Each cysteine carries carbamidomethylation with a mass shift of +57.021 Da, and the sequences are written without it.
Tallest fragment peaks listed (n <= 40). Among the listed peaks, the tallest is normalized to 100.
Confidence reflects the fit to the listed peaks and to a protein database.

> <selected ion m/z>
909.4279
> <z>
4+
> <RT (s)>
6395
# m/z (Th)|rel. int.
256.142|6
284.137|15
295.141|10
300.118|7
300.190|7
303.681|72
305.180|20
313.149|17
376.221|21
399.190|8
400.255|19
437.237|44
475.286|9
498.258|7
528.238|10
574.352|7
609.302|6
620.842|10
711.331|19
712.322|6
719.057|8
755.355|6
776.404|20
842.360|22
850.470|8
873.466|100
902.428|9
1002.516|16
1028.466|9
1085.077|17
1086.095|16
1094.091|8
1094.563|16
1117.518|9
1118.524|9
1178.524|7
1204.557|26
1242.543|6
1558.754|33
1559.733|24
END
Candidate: INPSQSQFFSVMTMQNHVPWASDEPSDVVATGK
Estimated confidence: strong
Modified residues: none
Molecular formula: C159H240N42O52S2
Precursor mass error: -1.2 ppm
Share of listed intensity explained: 58%
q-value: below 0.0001
Order taken from the database: I1-Q7, F9-V18, P19-A21, S26-D27, T31-K33
Peak assignments: 256.14 int(PW-CO), 284.14 int(PW), 295.14 int(FF), 300.12 int(PSD), 305.18 y3, 313.15 int(PSQ), 376.22 y4, 437.24 y9²⁺, 475.29 y5, 528.24 int(PSQSQ), 574.35 y6, 609.30 b6-H2O, 755.36 b7, 776.40 y8, 873.47 y9, 902.43 b8, 1002.52 y10, 1117.52 y11, 1118.52 b10-H2O, 1204.56 y12, 1558.75 y15

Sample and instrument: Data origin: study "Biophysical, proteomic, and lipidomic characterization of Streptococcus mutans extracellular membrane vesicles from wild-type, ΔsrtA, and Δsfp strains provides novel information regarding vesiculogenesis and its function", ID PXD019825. Species: Streptococcus mutans serotype C. Sample details: material: cytoplasmic membrane; medium: Terleckyj defined medium; genotype: wild type. The protein sample was treated with trypsin for digestion. Instrument used: Q Exactive HF.